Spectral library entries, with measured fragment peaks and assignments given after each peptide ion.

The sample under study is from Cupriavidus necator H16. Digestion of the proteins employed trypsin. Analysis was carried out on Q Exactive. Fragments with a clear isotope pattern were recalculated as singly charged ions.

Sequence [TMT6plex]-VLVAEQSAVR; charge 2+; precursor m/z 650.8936
101.072 (5) [immonium Q] 102.056 (4) [immonium E] 110.072 (11) 143.119 (4)
157.098 (4) 158.093 (6) [y1-NH3] 173.150 (5) 175.120 (28) [y1]
186.154 (4) 200.140 (6) 220.130 (6) 228.135 (4)
230.171 (50) [tag ion] 257.162 (5) [y2-NH3] 291.168 (6) 301.245 (15) [a1]
329.240 (21) [b1] 376.277 (8) 400.277 (6) 442.324 (12) [b2]
499.346 (7) 541.392 (10) [b3] 560.317 (7) [y5] 612.430 (9) [b4]
627.404 (8) 660.425 (5) 684.426 (19) 741.472 (9) [b5]
760.395 (7) [y7] 783.493 (6) 859.464 (8) [y8] 869.532 (5) [b6]
897.535 (11) 938.552 (5) [b7-H2O] 956.562 (4) [b7] 972.548 (17) [y9]
1071.615 (6) 1142.651 (15) 1145.661 (29) 1300.779 (100) [precursor]
Confidence: near certain

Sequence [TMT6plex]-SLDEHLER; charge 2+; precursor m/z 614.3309
110.072 (32) [immonium H] 112.088 (7) [immonium R-NH3] 116.072 (5) 120.082 (5)
136.077 (11) 145.098 (4) 158.094 (5) [y1-NH3] 173.151 (7)
175.120 (46) [y1] 186.154 (8) 230.172 (69) [tag ion] 251.152 (4)
267.111 (5) 272.178 (4) 292.167 (8) 317.204 (7) [b1]
376.278 (16) 380.195 (5) [internal EHL] 393.236 (6) 433.299 (15)
447.315 (7) 502.321 (4) 545.316 (31) [b3] 554.307 (14) [y4]
565.321 (7) 646.367 (6) [a4] 674.359 (31) [b4] 683.349 (24) [y5]
783.424 (11) [a5] 811.418 (36) [b5] 836.398 (4) 924.502 (6) [b6]
955.570 (26) 998.494 (6) 1053.546 (8) [b7] 1055.515 (6)
1072.534 (50) 1209.633 (7) 1226.822 (5) 1227.655 (100) [precursor]
Confidence: near certain